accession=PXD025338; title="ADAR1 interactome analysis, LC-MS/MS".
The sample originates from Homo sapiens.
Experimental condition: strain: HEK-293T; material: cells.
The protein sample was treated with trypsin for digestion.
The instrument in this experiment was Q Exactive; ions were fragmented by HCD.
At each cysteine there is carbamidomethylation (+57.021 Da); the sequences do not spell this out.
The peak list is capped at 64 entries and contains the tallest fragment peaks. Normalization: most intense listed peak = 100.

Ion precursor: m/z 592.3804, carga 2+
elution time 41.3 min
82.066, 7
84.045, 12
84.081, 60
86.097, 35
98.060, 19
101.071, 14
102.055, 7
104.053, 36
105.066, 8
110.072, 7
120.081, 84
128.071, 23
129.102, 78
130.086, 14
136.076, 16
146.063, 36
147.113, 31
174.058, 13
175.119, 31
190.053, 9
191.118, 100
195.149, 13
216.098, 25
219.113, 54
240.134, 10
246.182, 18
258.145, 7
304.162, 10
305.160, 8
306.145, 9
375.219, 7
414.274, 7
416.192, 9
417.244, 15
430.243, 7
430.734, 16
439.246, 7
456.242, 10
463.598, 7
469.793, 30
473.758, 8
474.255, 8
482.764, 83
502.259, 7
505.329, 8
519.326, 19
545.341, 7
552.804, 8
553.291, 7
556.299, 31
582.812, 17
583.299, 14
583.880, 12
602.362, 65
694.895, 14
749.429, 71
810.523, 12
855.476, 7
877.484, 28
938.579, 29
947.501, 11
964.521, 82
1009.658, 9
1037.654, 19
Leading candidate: KIRDILAQVK (strong, 90%)
Mods: none | Elemental formula: C53H98N16O14 | Precursor error: +1.2 ppm | Intensity explained: 26% | Bond coverage: 3 of 9 | Protein match: Insulin-like growth factor 2 mRNA-binding protein 1 (IGF2BP1, Q9NZI8) | Species: Homo sapiens | Stretches of unproven order: K1-A7
Peak identities: 147.113: y1, 246.182: y2, 810.523: b7, 938.579: b8, 469.793: b8^2, 1037.654: b9, 519.326: b9^2, 129.102: y1-18, 130.086: y1-17, 1009.658: a9, 84.045: Q-17 immonium, 84.081: K-17 immonium, 86.097: L/I immonium, 101.071: Q immonium